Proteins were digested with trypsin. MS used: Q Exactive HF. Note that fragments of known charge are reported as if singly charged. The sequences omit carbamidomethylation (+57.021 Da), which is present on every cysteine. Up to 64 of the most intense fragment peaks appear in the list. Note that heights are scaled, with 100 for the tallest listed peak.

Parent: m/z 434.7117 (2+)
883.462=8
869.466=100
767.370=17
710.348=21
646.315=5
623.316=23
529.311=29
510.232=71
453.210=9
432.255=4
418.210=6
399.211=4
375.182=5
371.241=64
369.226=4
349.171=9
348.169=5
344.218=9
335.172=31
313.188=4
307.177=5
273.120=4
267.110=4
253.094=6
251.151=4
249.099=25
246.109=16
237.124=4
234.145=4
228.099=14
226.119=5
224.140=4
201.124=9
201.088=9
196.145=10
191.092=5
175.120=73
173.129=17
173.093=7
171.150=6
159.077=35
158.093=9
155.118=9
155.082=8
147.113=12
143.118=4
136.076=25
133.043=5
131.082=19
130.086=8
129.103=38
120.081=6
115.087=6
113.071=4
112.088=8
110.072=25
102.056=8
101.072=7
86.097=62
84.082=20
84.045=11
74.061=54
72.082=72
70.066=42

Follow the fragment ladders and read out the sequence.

Precursor at m/z 434.7117 and 2+, hence neutral mass 867.409 Da.

y series, read from the C-terminus, starting from water plus a proton (19.018):
y1 175.120: +156.102 = R
y3 453.210: +278.090 = possibly D + Y, or F + M, or M + M(+15.99)
y4 510.232: +57.022 = G
y5 623.316: +113.084 = L/I
y6 710.348: +87.032 = S
y7 767.370: +57.022 = G
Remaining mass between the last y ion and MH+: 101.05 = T

For the b series, read from the N-terminus and start from a proton (1.007):
b2 159.077: +158.070 = possibly A + S, or G + T
b3 246.109: +87.032 = S

Together the steps give TGSLG{278.090}R, with each open stretch written as its mass. L = Leu or Ile.

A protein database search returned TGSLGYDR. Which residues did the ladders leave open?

Gap 278.090 -> YD (278.090)
Its calculated mass is 867.409 Da, and the precursor gives 867.409.

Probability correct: 99%
Matched peaks: 175.12 -> y1, 510.23 -> y4, 86.10 -> Imm-L/I, 74.06 -> a1, 159.08 -> b2, 136.08 -> Imm-Y, 623.32 -> y5, 710.35 -> y6, 131.08 -> a2, 767.37 -> y7, 246.11 -> b3, 228.10 -> b3-H2O, 158.09 -> y1-NH3, 453.21 -> y3, 112.09 -> Imm-R-NH3, 375.18 -> y7-H2O++, 273.12 -> y2-NH3